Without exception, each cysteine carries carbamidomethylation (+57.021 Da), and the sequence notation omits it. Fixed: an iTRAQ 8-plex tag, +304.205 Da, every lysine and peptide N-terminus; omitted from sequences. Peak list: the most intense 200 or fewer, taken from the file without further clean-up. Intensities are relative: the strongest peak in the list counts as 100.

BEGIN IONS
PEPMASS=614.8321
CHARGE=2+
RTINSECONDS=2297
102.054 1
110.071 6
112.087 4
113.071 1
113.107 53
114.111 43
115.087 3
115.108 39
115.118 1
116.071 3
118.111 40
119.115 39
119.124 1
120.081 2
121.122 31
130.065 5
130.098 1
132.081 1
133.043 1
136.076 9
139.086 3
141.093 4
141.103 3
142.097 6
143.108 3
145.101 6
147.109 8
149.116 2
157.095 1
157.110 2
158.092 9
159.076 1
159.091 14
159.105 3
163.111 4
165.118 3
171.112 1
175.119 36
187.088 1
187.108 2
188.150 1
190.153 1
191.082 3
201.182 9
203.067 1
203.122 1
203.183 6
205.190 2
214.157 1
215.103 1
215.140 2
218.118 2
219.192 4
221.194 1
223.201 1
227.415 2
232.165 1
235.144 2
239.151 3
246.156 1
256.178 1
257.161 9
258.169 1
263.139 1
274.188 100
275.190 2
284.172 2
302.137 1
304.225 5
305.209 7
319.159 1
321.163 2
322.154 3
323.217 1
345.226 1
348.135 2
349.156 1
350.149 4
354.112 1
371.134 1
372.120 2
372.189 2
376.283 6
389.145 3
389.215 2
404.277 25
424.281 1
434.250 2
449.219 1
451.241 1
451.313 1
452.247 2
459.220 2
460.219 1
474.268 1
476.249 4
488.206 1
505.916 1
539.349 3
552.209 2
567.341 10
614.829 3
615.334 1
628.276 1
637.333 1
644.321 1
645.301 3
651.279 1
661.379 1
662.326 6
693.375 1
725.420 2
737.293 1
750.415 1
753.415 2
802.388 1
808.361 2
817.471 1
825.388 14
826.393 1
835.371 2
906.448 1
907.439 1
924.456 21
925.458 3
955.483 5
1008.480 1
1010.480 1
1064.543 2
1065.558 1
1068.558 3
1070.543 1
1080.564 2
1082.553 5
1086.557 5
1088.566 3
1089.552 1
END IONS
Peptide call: VYWSDVR
Confidence: confident
Close rivals: none close
Modifications: only the fixed ones
Mass error: -4.7 ppm
Bonds covered: 6 of 6
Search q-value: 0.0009
Order taken from the database: none
Interpreted peaks:
112.087,Imm-R-NH3
113.107,tag reporter
114.111,tag reporter
115.108,tag reporter
115.118,tag reporter
118.111,tag reporter
119.115,tag reporter
121.122,tag reporter
136.076,Imm-Y
157.110,y1-H2O
158.092,y1-NH3
159.091,Imm-W
175.119,y1
187.108,internal-DV-CO
203.067,internal-SD
215.103,internal-DV
256.178,y2-H2O
257.161,y2-NH3
274.188,y2
275.190,y2 13C
302.137,internal-SDV
322.154,internal-YW-CO
350.149,internal-YW
371.134,internal-WSD-H2O
372.189,y3-NH3
376.283,a1
389.145,internal-WSD
389.215,y3
404.277,b1
459.220,y4-NH3
476.249,y4
539.349,a2
552.209,internal-YWSD
567.341,b2
644.321,y5-H2O
645.301,y5-NH3
662.326,y5
808.361,y6-NH3
825.388,y6
826.393,y6 13C
955.483,b5

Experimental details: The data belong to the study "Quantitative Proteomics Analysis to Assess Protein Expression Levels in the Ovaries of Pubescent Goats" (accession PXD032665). The sample comes from Capra hircus. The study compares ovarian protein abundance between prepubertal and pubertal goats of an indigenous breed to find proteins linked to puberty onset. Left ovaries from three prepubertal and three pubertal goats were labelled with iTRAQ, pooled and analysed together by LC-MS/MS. Sample conditions: strain: Anhui white goat; material: ovary; itraq mix: prepubertal and pubertal ovaries. Enzyme: trypsin. Mass spectrometer used: Q Exactive HF.